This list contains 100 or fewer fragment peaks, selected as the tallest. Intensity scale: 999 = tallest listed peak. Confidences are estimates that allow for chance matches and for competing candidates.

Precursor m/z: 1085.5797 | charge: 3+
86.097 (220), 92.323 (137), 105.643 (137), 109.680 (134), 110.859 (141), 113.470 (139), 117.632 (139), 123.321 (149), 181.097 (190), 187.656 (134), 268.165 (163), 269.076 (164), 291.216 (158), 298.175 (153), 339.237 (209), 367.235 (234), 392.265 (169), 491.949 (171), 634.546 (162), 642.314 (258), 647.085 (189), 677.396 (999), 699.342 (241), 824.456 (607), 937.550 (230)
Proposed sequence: (itraq4)-EPEAAGPVGTEPTVETLEPLGVLFPSTTK(itraq4) [0.90]
Modified residues: an iTRAQ 4-plex tag on the N-terminus and an iTRAQ 4-plex tag on K29 | Error: -1.2 ppm | Backbone bonds with an ion: 7 of 28 | Neutral mass: 3253.717 Da | Stretches of unproven order: E1-A5, P7-V22, P25-T27
Fragment annotation: y5 (677.396), y6 (824.456), b5 (642.314), b6 (699.342), PLGV internal (367.235), y7 (937.550), imm(L/I) (86.097), y2 (392.265), PLG internal (268.165), y1 (291.216), PTV internal (298.175)

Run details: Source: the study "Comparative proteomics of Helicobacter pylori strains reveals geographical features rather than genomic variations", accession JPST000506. Recorded for this sample: organism: Helicobacter pylori. Digestion protease: trypsin.